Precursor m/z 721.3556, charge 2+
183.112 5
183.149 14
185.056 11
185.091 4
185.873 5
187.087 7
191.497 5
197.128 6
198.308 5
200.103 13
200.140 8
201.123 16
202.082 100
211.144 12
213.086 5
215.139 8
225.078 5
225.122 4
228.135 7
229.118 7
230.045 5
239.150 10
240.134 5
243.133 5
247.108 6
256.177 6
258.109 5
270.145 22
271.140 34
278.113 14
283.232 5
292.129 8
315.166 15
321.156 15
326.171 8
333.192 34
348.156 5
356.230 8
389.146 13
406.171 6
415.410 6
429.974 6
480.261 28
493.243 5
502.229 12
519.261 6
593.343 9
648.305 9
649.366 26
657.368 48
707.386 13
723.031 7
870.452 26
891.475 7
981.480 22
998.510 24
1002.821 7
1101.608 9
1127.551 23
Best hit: SNLEQYNLFWK (90%)
Molecular formula: C68H96N16O19
Error: -4.9 ppm
Species: Chlorobaculum tepidum
Observed mass: 1440.697 Da
Stretches of unproven order: S1-N2, W10-K11
Marked peaks: b2-NH3 = 185.06, b2 = 202.08, b3 = 315.17, y2 = 333.19, internal QYN = 406.17, y3 = 480.26, y4 = 593.34, y5 = 707.39, y6 = 870.45, y7-NH3 = 981.48, y7 = 998.51, y8 = 1127.55

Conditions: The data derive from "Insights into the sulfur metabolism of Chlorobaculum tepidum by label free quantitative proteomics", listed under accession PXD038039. Derived from Chlorobaculum tepidum TLS. Conditions of this sample: material: whole cell lysate; time: 40 hours post incubation. Digestion protease: trypsin. Fragment ions were generated by HCD.